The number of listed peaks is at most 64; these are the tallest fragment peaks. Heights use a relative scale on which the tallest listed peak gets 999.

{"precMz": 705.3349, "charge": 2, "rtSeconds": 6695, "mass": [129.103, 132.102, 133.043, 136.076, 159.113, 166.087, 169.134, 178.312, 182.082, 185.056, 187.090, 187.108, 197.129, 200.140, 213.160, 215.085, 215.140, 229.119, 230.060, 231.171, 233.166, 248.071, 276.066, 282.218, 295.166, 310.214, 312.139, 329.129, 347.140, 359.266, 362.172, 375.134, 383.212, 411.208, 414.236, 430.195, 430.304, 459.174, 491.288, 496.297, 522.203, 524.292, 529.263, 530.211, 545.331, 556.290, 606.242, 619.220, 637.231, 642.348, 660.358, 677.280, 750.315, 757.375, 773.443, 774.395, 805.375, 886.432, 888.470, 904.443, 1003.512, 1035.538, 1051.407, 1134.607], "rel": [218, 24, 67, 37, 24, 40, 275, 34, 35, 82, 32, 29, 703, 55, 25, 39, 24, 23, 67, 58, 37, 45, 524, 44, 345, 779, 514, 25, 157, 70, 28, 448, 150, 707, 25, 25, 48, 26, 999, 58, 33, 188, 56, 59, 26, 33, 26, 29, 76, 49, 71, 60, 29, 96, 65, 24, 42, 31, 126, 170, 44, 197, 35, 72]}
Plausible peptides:
* C[+57.0215]DVFDIDDAKVL [0.99]
PTMs: carbamidomethylation on C1 | Chemical formula: C61H96N14O22S | Calculated mass: 1408.6544 Da | Share of listed intensity explained: 28% | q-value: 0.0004 | Taxon: Homo sapiens | Neutral mass: 1408.655 Da | Residues the ladder does not order: C1-D2
Peaks accounted for: 276.066 = b2; 375.134 = b3; 1035.538 = y9; 347.140 = a3; 888.470 = y8; 637.231 = b5; 1134.607 = y10; 660.358 = y6; 359.266 = y3; 133.043 = a1; 773.443 = y7; 231.171 = y2; 642.348 = y6-H2O; 430.304 = y4; 248.071 = a2; 1051.407 = b9; 522.203 = b4; 750.315 = b6; 619.220 = b5-H2O; 362.172 = internal DVF; 459.174 = internal DIDD; 545.331 = y5; 213.160 = y2-H2O; 430.195 = internal DDAK; 414.236 = internal DAKV; 132.102 = y1

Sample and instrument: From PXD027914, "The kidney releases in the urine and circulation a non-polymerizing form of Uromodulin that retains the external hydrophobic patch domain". Organism of origin: Homo sapiens. Conditions of this sample: method: Orbitrap Fusion Lumos, chymotrypsin digest, EThcD. The proteins were cleaved with chymotrypsin. Ions fragmented via HCD.